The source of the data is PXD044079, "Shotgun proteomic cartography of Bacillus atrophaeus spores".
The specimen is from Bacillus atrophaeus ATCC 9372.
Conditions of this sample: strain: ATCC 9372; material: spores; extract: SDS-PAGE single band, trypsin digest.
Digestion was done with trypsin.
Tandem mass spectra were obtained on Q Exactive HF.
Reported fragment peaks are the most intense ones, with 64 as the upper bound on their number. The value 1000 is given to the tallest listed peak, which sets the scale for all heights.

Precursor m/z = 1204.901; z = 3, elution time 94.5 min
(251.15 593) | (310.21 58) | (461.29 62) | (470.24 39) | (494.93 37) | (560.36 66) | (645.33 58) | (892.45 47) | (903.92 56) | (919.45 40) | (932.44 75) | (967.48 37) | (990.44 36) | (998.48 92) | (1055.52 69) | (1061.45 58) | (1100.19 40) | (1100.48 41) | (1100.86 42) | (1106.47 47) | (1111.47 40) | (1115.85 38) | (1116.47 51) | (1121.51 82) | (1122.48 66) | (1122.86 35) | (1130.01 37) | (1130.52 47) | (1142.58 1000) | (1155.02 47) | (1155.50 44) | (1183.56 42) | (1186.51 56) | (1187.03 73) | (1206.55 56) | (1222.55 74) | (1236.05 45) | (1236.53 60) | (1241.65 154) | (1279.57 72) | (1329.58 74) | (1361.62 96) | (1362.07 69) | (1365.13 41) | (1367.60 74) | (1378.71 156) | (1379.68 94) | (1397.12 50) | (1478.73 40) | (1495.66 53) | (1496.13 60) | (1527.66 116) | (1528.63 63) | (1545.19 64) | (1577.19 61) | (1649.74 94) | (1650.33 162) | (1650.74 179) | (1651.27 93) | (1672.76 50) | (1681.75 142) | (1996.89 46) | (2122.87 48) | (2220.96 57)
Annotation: 645.33 -> y6, 932.44 -> y9 +SAE, 1142.58 -> y11 +PL, 1241.65 -> y12 +V, 1378.71 -> y13 +H, 998.48 -> y19++, 1187.03 -> y22++ +DFD, 1222.55 -> y23++ +A, 1279.57 -> y24++ +N, 1681.75 -> y31++, 1121.51 -> y31+++, 251.15 -> b2 +LH, 461.29 -> b4 +PL, 560.36 -> b5 +V, 1055.52 -> b9, 1186.51 -> b21++, 1236.05 -> b22++ +V, 1672.76 -> y31-H2O++, 1183.56 -> prec-CH4SO+++, 310.21 -> internal PLV, 470.24 -> internal PLVC[+57.0215]
Interpretation: LHPLVC[+57.0215]TAYNADFDGDQM[+15.9949]AVHVPLSAEAQAEAR
Confidence: 90%
Other contenders: -
Mods: carbamidomethylation on C6 and oxidation on M18
Molecular formula: C155H238N44O52S2
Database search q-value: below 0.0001
Protein match: DNA-directed RNA polymerase subunit beta' (rpoC, A0ABM5M3F4)
Protein positions: 438-470
Taxon: Bacillus atrophaeus
Observed mass: 3611.681 Da